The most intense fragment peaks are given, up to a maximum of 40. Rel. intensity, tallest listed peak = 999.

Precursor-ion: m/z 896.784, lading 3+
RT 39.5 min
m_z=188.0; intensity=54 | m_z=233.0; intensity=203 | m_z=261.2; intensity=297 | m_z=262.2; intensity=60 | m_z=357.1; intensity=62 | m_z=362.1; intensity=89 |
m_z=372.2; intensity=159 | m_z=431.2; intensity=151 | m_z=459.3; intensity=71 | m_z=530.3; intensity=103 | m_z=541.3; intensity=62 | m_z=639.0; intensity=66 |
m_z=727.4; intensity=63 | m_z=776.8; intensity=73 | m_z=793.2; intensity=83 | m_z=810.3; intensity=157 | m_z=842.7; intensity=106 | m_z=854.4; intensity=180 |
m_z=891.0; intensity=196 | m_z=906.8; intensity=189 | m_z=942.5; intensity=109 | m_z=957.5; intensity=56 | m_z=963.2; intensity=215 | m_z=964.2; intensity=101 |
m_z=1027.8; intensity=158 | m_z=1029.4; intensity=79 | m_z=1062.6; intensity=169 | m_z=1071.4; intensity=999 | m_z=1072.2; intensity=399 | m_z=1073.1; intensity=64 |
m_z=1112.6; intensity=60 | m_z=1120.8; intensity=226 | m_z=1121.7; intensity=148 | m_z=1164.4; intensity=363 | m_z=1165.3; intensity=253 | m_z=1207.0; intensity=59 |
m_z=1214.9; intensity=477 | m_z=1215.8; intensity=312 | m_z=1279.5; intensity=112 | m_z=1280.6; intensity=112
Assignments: 233.0 (a2), 261.2 (b2), 362.1 (b3), 372.2 (y3), 431.2 (b4-H2O), 459.3 (y4), 530.3 (y5), 776.8 (y22 3+), 793.2 (y15 2+), 810.3 (y23 3+), 842.7 (y16 2+), 854.4 (y9 or b15 2+), 891.0 (parent-H2O 3+), 906.8 (y17 2+), 963.2 (y18 2+), 1027.8 (y19 2+), 1071.4 (y20 2+), 1120.8 (y21 2+), 1164.4 (y22 2+), 1214.9 (y23 2+), 1279.5 (y24 2+)
Candidate sequences: {"METSVSEIQVETKDEKGPVAASPQK": "99%"}
PTMs: none | Share of listed intensity explained: 67% | Cleavages seen: 13 of 24 | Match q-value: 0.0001 | Precursor neutral mass: 2687.330 Da | Order not shown by the fragments: E11-A20, P23-K25

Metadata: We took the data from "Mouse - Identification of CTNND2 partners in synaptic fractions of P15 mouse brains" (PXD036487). Origin (species): Mus musculus. Recorded for this sample: strain: Swiss; material: brain synaptic membrane fraction; time: postnatal day 15. Enzymatic digestion was performed using trypsin. The peptide ions were fragmented by HCD; the mass spectrometer was Orbitrap Fusion. The fragment scans are low resolution (about ±0.5 m/z).